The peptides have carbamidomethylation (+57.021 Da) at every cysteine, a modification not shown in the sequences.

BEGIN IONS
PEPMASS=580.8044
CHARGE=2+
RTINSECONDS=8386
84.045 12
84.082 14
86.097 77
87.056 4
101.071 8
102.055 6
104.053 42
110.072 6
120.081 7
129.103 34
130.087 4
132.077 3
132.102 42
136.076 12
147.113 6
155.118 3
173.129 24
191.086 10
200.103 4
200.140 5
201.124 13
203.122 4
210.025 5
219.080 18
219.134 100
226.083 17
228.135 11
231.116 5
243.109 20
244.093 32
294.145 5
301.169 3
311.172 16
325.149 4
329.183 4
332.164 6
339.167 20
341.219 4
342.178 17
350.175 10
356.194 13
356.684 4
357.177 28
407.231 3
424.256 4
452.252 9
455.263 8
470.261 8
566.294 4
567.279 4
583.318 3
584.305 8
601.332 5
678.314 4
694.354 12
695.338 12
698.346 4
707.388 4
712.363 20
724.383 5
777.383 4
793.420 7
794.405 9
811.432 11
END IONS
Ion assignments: Imm-E-H2O at 84.045, Imm-L/I at 86.097, Imm-N at 87.056, Imm-Q at 101.071, a1+ at 102.055, Imm-M at 104.053, y1+ at 132.102, int MS-CO at 191.086, int NI-CO at 200.140, y2-H2O+ at 201.124, int VM-CO at 203.122, int MS at 219.080, y2+ at 219.134, b2-H2O+ at 226.083, int NI at 228.135, int VM at 231.116, int NQ at 243.109, b2+ at 244.093, a3+ at 329.183, y3-H2O+ at 332.164, b3-H2O+ at 339.167, int NIL at 341.219, int NQV at 342.178, y3+ at 350.175, int LNQ at 356.194, b3+ at 357.177, b4-H2O+ at 452.252, int NILN at 455.263, b4+ at 470.261, b5-H2O+ at 566.294, b5-NH3+ at 567.279, b5+ at 584.305, b6-H2O+ at 694.354, b6-NH3+ at 695.338, b6+ at 712.363, b7-H2O+ at 793.420, b7-NH3+ at 794.405, b7+ at 811.432
Sequence: ENILNQVMSL, high, 99%
Molecular formula: C49H85N13O17S
Monoisotopic mass: 1159.5907 Da
Intensity explained: 77%
Cleavages seen: 8 of 9
Order not shown by the fragments: E1-N2

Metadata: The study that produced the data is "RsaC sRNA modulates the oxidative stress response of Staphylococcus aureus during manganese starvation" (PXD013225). organism=Staphylococcus aureus. Recorded for this sample: material: cytoplasmic proteins; method: label-free nanoLC-MS/MS. Cleavage enzyme: trypsin.